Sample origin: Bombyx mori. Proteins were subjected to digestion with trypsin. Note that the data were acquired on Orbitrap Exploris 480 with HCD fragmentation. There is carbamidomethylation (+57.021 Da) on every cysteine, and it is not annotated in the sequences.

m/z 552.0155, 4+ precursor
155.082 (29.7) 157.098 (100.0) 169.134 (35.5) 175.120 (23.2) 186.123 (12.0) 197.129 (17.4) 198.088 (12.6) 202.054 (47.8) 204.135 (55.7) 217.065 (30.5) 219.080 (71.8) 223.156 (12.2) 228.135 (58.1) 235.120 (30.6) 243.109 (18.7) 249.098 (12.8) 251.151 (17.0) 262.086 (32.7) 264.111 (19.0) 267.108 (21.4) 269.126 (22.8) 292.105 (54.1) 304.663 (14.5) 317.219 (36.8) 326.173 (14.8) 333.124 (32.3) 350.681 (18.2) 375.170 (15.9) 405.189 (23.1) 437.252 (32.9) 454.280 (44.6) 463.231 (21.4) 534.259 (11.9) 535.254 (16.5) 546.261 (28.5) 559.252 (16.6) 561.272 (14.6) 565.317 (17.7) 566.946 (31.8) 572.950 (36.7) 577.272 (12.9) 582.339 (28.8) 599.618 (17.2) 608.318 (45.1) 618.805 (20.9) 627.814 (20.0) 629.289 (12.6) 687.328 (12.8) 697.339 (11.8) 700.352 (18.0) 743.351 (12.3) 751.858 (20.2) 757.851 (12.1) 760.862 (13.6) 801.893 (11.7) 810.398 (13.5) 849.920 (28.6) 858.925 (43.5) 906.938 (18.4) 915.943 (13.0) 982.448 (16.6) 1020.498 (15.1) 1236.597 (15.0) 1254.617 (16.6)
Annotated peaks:
- y2 +GK, 204.135
- y3 +I, 317.219
- y4 +H, 454.280
- y5 +Q, 582.339
- y10, 1020.498
- y12 +PH, 1254.617
- y12(2+), 627.814
- y14(2+) +EH, 760.862
- y15(2+) +V, 810.398
- y16(2+) +P, 858.925
- y16(3+), 572.950
- y17(2+) +N, 915.943
- b2 +GV, 157.098
- b3 +A, 228.135
- b4 +M[Oxidation], 375.170
- y2-H2O, 186.123
- y4-NH3, 437.252
- y5-NH3, 565.317
- y14-H2O(2+), 751.858
- y16-H2O(2+), 849.920
- y17-H2O(2+), 906.938
- internal PVE, 326.173
- internal AM[Oxidation]N, 333.124
- internal PVEH, 463.231
- internal PVEHPH, 697.339
Best hit: GVAM[Oxidation]NPVEHPHGGGNH[Oxidation]QHIGK (65%)
Measured neutral mass: 2204.033 Da